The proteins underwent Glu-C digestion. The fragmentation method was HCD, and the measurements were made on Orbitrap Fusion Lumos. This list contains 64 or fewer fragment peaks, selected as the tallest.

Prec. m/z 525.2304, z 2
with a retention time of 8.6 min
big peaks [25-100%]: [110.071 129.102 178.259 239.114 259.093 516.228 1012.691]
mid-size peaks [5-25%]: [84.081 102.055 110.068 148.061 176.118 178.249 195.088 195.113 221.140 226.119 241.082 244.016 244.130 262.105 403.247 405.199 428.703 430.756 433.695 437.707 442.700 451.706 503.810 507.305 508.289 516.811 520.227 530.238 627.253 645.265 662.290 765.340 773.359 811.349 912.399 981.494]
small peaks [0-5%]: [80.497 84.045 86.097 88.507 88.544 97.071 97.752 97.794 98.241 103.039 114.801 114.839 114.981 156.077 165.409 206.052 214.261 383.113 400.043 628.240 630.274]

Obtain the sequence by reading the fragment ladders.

Precursor record: m/z 525.2304 | charge 2+ | neutral mass 1048.446 Da.

y ladder, starting at 19.018 for water plus a proton, read from the C-terminus:
y1 148.061: +129.043 = E
y3 405.199: +257.138 = a gap consistent with E + K, or R + T
y4 520.227: +115.028 = D
y6 811.349: +291.122 = a gap consistent with Q + Y
y7 912.399: +101.050 = T
Spacing between the final y ion and MH+: 137.05 = H

Series: b; read from: N-terminus; start: a proton (1.007):
b2 239.114: +238.107 = a gap consistent with H + T
b4 530.238: +291.124 = a gap consistent with Q + Y
b5 645.265: +115.027 = D
b6 773.359: +128.094 = K
Beyond the last b ion, up to the whole peptide (MH+, less water): 258.08 = perhaps E + E

The complement of y 148.061 lies 129.04 from b 773.359: E

So far the sequence reads HT<gap 291.124>DKEE, with masses in place of the unread parts.

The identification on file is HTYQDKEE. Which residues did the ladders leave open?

Gap 291.124 -> YQ (291.122)
The peptide's calculated mass is 1048.446 Da.

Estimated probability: 99%
Peaks accounted for: 148.061 [y1]; 405.199 [y3]; 520.227 [y4]; 811.349 [y6]; 912.399 [y7]; 239.114 [b2]; 530.238 [b4]; 645.265 [b5]; 773.359 [b6]; 451.706 [b7^2]; 259.093 [y2-H2O]; 630.274 [y5-H2O]; 627.253 [b5-H2O]; 628.240 [b5-NH3]; 442.700 [b7-H2O^2]; 516.228 [parent-H2O^2]; 244.130 [internal-DK]; 84.045 [imm(E-H2O)]; 84.081 [imm(K-NH3)]; 102.055 [imm(E)]; 110.071 [imm(H)]